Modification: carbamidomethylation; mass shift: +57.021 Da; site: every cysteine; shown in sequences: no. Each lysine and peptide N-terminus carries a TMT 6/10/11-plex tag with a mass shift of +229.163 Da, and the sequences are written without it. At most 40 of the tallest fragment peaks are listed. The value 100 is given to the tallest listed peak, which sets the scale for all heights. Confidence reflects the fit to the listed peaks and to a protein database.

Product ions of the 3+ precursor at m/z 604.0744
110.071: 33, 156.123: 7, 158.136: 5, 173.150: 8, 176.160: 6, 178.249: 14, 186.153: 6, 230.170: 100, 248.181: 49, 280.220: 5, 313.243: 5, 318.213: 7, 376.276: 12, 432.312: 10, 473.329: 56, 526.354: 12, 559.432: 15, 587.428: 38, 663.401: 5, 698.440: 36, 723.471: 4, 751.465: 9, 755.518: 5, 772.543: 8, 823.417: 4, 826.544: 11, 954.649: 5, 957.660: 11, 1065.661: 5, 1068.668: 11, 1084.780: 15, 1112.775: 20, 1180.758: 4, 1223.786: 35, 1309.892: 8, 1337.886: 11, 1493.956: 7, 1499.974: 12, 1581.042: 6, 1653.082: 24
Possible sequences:
1) KPAKPQPK - secure
Modifications: only the fixed ones | Chemical formula: C73[13C]16H152N16[15N]4O18 | Mass error: +0.1 ppm | Intensity explained: 58% | Backbone bonds with an ion: 5 of 7 | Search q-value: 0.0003 | Measured neutral mass: 1809.201 Da
Fragment annotation: 376.276 -> y1; 473.329 -> y2; 698.440 -> y4; 1223.786 -> y7; 587.428 -> b1; 755.518 -> b3; 1112.775 -> b4; 1337.886 -> b6; 559.432 -> a1; 1084.780 -> a4; 1309.892 -> a6; 526.354 -> internal PAK; 751.465 -> internal PAKPQ; 230.170 -> cleaved tag

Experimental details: organism=Homo sapiens. Proteins were digested with trypsin. Acquired on Q Exactive.